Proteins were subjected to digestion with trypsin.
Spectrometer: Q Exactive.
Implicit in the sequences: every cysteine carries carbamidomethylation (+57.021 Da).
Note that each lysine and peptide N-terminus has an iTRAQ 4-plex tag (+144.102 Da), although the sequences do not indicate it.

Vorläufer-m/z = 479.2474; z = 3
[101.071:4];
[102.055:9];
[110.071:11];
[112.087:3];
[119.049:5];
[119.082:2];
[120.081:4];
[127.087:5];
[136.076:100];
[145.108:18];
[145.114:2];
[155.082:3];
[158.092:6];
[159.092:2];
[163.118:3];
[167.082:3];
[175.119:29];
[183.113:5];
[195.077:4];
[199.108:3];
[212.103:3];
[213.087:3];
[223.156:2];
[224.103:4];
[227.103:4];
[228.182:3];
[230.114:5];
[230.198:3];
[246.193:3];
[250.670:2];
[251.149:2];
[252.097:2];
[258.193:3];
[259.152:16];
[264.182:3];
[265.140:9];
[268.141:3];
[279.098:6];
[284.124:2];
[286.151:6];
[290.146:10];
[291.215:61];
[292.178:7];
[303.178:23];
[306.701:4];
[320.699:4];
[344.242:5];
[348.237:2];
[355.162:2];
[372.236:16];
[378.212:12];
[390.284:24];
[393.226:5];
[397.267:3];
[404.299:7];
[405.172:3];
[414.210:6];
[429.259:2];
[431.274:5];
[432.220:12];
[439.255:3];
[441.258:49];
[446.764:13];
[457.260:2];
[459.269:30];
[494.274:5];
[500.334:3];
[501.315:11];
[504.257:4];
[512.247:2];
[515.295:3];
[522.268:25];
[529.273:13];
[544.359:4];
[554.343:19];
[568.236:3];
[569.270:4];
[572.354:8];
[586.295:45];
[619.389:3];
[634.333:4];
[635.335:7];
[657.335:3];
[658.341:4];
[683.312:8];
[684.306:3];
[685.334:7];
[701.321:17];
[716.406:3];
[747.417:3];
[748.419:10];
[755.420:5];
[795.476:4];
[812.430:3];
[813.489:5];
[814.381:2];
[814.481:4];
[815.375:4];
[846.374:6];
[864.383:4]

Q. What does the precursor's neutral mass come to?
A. 1434.720 Da, i.e. (m/z − 1.00728) × 3.

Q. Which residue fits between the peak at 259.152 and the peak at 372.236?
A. The gap equals 113.084 and corresponds to leucine or isoleucine (L/I), which has a residue mass of 113.084.

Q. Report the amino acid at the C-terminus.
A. That is arginine (R).

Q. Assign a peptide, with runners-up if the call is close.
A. NLSIYDGPEQR
Est. probability: 99%

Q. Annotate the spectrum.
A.
136.08	immonium Y
441.26	b3-H2O
586.30	y5
459.27	b3
175.12	y1
303.18	y2
554.34	b4-H2O
145.11	tag ion
701.32	y6
372.24	b2
259.15	b1
529.27	y4
432.22	y3
265.14	y4^2
102.06	immonium E
572.35	b4
683.31	y6-H2O
286.15	y2-NH3
158.09	y1-NH3
279.10	int YD
846.37	y7-H2O
414.21	y3-H2O
431.27	a3
127.09	int GP-CO
344.24	a2
864.38	y7
227.10	int PE
569.27	y5-NH3
544.36	a4
101.07	immonium Q
199.11	int PE-CO
155.08	int GP
112.09	immonium R-NH3
284.12	int GPE
512.25	y4-NH3
355.16	int PEQ

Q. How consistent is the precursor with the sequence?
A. Theoretical m/z = 479.2481, thus error = -1.5 ppm.

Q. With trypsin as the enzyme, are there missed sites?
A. No missed cleavages.